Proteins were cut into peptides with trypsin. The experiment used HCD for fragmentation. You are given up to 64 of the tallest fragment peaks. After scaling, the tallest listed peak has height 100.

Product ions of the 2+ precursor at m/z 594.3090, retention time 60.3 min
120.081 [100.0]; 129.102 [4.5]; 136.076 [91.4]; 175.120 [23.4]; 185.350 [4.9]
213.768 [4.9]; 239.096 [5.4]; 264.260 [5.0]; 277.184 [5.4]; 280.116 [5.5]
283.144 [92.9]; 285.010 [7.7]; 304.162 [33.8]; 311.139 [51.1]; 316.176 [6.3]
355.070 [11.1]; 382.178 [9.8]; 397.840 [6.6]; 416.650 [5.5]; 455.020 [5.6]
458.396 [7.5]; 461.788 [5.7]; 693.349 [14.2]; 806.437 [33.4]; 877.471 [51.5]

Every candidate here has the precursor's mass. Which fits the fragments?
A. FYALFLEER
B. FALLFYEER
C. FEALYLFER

Which one? A, FYALFLEER. Matching b and y ions: 7 for A, 2 for B and 2 for C.

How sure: almost certain, 99%
Fragment matches:
* 175.120 = y1
* 304.162 = y2
* 693.349 = y5
* 806.437 = y6
* 877.471 = y7
* 311.139 = b2
* 382.178 = b3
* 283.144 = a2
* 120.081 = F immonium
* 136.076 = Y immonium